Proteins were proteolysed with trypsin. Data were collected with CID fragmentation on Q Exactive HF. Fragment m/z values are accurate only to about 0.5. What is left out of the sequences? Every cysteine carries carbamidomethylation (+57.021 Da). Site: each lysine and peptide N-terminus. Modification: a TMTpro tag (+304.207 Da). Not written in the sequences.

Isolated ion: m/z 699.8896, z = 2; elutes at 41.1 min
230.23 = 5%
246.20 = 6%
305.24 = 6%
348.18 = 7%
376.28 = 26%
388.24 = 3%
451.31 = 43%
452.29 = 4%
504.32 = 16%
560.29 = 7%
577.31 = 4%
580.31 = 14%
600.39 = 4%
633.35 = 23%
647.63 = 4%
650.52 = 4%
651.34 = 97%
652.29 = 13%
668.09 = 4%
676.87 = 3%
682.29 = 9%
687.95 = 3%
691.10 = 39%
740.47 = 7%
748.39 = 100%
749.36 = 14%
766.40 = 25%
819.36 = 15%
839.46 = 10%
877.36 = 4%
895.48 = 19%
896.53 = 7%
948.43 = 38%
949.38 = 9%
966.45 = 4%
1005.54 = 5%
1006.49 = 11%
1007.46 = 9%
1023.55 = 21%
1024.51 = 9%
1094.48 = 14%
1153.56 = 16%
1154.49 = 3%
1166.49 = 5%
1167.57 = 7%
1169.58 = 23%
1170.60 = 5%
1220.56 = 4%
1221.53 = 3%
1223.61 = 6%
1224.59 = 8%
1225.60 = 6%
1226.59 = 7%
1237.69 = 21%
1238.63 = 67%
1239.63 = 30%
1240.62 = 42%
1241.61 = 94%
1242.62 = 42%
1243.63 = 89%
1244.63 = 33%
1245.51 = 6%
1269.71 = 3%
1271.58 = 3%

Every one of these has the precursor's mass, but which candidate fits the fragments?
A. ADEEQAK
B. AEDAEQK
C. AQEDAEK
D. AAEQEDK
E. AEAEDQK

(C)

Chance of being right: 0.99
Fragment assignments: a1 (348.18); b1 (376.28); y1 (451.31); y1 13C (452.29); b2 (504.32); y2 (580.31); b3 (633.35); y3 (651.34); y3 13C (652.29); p-H2O 2+ (691.10); b4 (748.39); y4 (766.40); b5 (819.36); y5-H2O (877.36); y5 (895.48); y5 13C (896.53); b6 (948.43); b6 13C (949.38); y6-H2O (1005.54); y6-NH3 (1006.49); y6-NH3 13C (1007.46); y6 (1023.55); y6 13C (1024.51)